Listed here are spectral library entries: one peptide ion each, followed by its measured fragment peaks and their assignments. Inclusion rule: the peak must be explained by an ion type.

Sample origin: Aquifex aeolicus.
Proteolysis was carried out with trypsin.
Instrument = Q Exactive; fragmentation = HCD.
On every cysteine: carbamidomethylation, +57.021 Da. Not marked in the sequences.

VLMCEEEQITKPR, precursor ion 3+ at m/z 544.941
175.119 9 y1
185.165 100 a2
187.144 7 internal IT-CO
213.160 52 b2
215.139 44 internal IT
259.092 6 internal EE
262.085 8 internal CE-CO
264.082 7 internal MC-CO
272.171 56 y2
290.080 17 internal CE
292.078 23 internal MC
400.266 17 y3
419.124 9 internal CEE
421.121 9 internal MCE
430.542 5 y10^3
474.225 6 y11^3
500.774 8 y8^2
501.315 49 y4
548.168 7 internal CEEE
550.162 5 internal MCEE
556.293 10 y9-H2O^2
565.295 21 y9^2
614.398 26 y5
636.799 11 y10-NH3^2
645.311 82 y10^2
701.827 5 y11-H2O^2
702.326 6 y11-H2O^2 isotope
710.831 85 y11^2
742.459 28 y6
767.374 22 y12^2
871.497 27 y7
1000.543 32 y8
1111.570 5 y9-H2O
1129.583 34 y9
1289.607 13 y10
Match probability: 99%

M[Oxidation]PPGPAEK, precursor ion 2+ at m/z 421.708
155.082 11 internal PG
181.097 28 b2-CH4SO
217.100 31 a2
245.096 6 b2
258.144 8 y2-H2O
276.155 7 y2
299.664 21 y6^2
323.173 8 internal PGPA
348.190 15 y7^2
389.708 69 parent-CH4SO^2
444.245 6 y4
501.268 16 y5
503.260 14 b6-CH4SO
598.320 100 y6
632.308 15 b7-CH4SO
695.369 23 y7
Match probability: 99%

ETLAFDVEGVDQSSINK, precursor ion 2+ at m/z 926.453
213.087 56 b2-H2O
215.138 18 internal TL
219.113 13 internal AF
231.097 27 b2
261.155 38 y2
326.171 83 b3-H2O
334.141 14 internal AFD
344.182 40 b3
374.243 15 y3
397.209 32 b4-H2O
415.220 37 b4
461.275 12 y4
544.277 16 b5-H2O
676.364 34 y6
758.372 22 b7-H2O
791.380 54 y7
947.477 100 y9
1058.527 17 y10-H2O
1059.491 14 y10-NH3
1076.521 83 y10
1175.595 39 y11
1290.623 98 y12
1437.695 61 y13
1508.718 41 y14
Match probability: 99%

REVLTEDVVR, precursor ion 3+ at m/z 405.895
158.092 6 y1-NH3
175.119 47 y1
201.123 6 internal EV-CO
203.102 9 internal TE-CO
229.118 7 internal EV
231.096 6 internal TE
257.160 12 y2-NH3
274.187 42 y2
286.151 21 b2
300.178 6 b5^2
346.125 6 internal TED
357.224 37 a3
373.255 50 y3
385.219 99 b3
399.892 9 parent-H2O^3
488.282 100 y4
498.303 87 b4
571.357 7 a5
581.341 37 b5-H2O
599.344 22 b5
617.325 62 y5
718.371 32 y6
728.386 5 b6
843.418 14 b7
Match probability: 99%

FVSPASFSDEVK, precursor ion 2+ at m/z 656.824
157.097 12 internal SP-CO
159.076 4 internal AS
169.097 8 internal PA
185.092 12 internal SP
187.108 5 internal VS
219.149 100 a2
238.119 7 internal SPA-H2O
246.181 9 y2
247.144 51 b2
256.129 12 internal SPA
334.177 14 b3
481.236 4 y9-H2O^2
481.736 5 y9-H2O^2 isotope
490.240 46 y9^2
524.753 5 y10-H2O^2
533.757 13 y10^2
577.283 13 y5
811.381 54 y7
882.419 40 y8
979.473 68 y9
1066.504 79 y10
Match probability: 99%

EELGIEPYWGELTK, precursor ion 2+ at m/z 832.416
159.091 7 W immonium
171.112 11 internal LG
197.127 11 internal LT-H2O
199.107 4 internal EP-CO
215.138 11 internal LT
227.102 6 internal EP
231.097 14 a2
241.080 10 b2-H2O
243.132 12 internal EL
248.159 5 y2
259.092 41 b2
300.155 10 internal ELG
354.165 19 b3-H2O
372.175 7 b3
411.186 28 b4-H2O
413.236 6 internal ELGI
429.197 17 b4
497.254 8 y8^2
514.286 6 a5
524.267 5 b5-H2O
542.275 5 b5
547.307 16 y5
633.264 8 internal PYWGE
733.388 17 y6
746.345 8 internal PYWGEL
896.439 8 y7
993.502 100 y8
1104.533 22 y9-H2O
1122.542 45 y9
1235.618 12 y10
1292.652 30 y11
1405.723 9 y12
Match probability: 99%